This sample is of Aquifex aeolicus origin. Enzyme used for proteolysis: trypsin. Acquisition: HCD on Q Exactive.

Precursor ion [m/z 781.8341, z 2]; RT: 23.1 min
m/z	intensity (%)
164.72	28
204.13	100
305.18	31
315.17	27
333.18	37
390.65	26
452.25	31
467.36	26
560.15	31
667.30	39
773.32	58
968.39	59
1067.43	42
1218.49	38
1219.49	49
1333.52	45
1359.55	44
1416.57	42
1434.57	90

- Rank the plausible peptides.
  KTDSYGEDGNYEGK
P(correct): 0.99
Other candidates: none

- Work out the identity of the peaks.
  204.13 y2 | 333.18 y3 | 667.30 y6 | 968.39 y9 | 1218.49 y11 | 1333.52 y12 | 1434.57 y13 | 1067.43 b10 | 1359.55 b12 | 1416.57 b13 | 315.17 y3-H2O | 773.32 p-NH3 2+ | 1219.49 y11 13C

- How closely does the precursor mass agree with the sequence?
  Referenced to the computed m/z of 781.8339, the error is +0.3 ppm.

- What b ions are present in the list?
  b10, b12 and b13.

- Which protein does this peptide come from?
  Probable 2,3-bisphosphoglycerate-independent phosphoglycerate mutase (apgM, O66820), residues 301 to 314.